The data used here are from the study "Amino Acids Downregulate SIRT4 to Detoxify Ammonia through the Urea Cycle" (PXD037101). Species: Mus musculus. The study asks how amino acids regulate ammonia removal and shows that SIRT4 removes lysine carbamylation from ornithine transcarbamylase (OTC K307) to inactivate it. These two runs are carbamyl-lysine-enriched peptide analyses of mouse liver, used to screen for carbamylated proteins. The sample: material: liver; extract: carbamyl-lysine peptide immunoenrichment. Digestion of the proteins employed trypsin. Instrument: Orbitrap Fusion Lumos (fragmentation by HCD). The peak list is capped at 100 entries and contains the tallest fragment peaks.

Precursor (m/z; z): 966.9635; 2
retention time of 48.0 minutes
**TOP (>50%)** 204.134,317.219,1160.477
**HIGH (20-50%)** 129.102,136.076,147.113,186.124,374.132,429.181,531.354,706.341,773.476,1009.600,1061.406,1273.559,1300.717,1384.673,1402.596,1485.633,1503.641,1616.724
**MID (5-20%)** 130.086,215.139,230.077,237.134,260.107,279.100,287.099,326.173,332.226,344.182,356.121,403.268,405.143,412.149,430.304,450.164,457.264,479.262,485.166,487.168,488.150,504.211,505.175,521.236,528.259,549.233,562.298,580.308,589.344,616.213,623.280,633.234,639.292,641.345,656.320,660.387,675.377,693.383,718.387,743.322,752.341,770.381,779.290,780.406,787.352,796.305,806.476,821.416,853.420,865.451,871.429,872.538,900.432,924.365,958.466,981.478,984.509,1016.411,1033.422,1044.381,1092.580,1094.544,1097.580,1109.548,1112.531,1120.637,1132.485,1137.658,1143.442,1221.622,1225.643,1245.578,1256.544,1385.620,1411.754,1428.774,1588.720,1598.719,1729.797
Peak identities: 129.102 -> y1-H2O | 130.086 -> y1-NH3 | 136.076 -> Imm-Y | 147.113 -> y1 | 279.100 -> b2 | 332.226 -> y2 | 403.268 -> y3 | 450.164 -> b4 | 521.236 -> a5 | 549.233 -> b5 | 589.344 -> y4 | 718.387 -> y5 | 865.451 -> y6 | 1092.580 -> y8 | 1221.622 -> y9 | 1384.673 -> y10
Sequences that fit:
  YDGNVYENLFEWAK[Carbamidomethyl]K	40%
  something unlisted	60%